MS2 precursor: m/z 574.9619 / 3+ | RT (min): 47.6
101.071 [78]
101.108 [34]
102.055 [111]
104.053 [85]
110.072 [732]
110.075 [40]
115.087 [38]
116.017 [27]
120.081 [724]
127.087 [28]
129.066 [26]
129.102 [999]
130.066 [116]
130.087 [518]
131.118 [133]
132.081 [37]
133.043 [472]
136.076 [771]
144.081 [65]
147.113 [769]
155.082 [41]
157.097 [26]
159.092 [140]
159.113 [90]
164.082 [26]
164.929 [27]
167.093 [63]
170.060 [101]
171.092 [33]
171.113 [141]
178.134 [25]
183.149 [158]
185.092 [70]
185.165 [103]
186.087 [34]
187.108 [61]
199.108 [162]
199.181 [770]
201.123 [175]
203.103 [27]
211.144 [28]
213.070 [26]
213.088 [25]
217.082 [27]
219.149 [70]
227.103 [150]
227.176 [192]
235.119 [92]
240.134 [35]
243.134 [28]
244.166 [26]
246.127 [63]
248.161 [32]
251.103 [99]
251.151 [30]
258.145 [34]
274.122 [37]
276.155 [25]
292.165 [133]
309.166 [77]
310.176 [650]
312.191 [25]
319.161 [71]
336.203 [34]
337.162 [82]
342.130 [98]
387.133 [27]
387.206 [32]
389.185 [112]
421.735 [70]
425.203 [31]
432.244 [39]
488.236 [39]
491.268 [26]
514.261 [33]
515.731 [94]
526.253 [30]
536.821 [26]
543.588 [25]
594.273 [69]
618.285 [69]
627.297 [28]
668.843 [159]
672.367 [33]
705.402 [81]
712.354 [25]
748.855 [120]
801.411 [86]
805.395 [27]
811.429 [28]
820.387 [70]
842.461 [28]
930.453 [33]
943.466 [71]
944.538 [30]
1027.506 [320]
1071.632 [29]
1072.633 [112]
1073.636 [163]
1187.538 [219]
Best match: LLC(cam)PEERISVTDYK
Assignment confidence: almost certain
PTMs: carbamidomethylation on C3 | Share of listed intensity explained: 47% | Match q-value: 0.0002 | Source protein: Adenylyltransferase and sulfurtransferase MOCS3 (Mocs3, A2BDX3) | Position in protein: 329-342 | Taxon: Mus musculus
Peak annotations:
y1: 147.113
y2: 310.176
y3: 425.203
y4: 526.253
y6: 712.354
y8++: 491.268
y11++: 668.843
y12++: 748.855
y13++: 805.395
b2: 227.176
b3: 387.206
y1-H2O: 129.102
y1-NH3: 130.087
y2-H2O: 292.165
a2: 199.181
internal C(cam)PE: 387.133
K immonium: 101.108
E immonium: 102.055
C(cam) immonium: 133.043
Y immonium: 136.076

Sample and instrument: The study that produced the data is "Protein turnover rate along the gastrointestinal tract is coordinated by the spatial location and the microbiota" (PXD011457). Organism: Mus musculus. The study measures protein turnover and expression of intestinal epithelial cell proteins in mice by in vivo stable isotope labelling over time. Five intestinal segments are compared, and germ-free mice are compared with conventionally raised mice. Cleaved with trypsin. Dissociation method: HCD.